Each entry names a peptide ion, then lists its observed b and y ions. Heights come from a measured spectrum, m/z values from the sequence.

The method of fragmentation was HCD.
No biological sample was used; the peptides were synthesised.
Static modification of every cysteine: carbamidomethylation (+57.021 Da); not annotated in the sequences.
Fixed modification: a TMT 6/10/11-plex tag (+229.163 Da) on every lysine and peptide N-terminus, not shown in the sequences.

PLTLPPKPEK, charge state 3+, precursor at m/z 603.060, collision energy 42
327.22 3 b1
376.28 63 y1
440.31 26 b2
480.32 8 y4^2
505.32 5 y2
528.84 21 y5^2
541.35 61 b3
577.37 72 y6^2
602.37 100 y3
633.91 3 y7^2
654.44 31 b4
684.44 1 y8^2
716.45 3 b9^2
751.49 2 b5
959.63 6 y4
1056.68 8 y5
1153.73 17 y6
1367.87 1 y8

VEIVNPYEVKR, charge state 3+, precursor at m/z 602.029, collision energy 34
175.12 74 y1
266.69 5 y2^2
316.23 60 y3^2
329.24 48 b1
380.75 5 y4^2
458.28 71 b2
462.28 3 y5^2
510.81 75 y6^2
532.38 5 y2
567.83 29 y7^2
571.37 100 b3
617.36 37 y8^2
631.45 13 y3
670.43 73 b4
673.90 58 y9^2
738.42 92 y10^2
760.49 11 y4
784.48 99 b5
815.48 61 b10^2
1020.60 26 y6
1134.65 16 y7
1173.64 7 b8
1233.72 7 y8

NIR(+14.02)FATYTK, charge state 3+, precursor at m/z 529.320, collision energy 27
314.21 50 b3^2
320.70 18 y3^2
344.21 10 b1
376.28 57 y1
387.74 18 b4^2
423.26 21 b5^2
457.30 17 b2
473.79 25 b6^2
477.32 100 y2
555.32 30 b7^2
605.84 13 b8^2
621.87 12 y8^2
640.39 62 y3
741.43 35 y4
812.47 24 y5
959.54 13 y6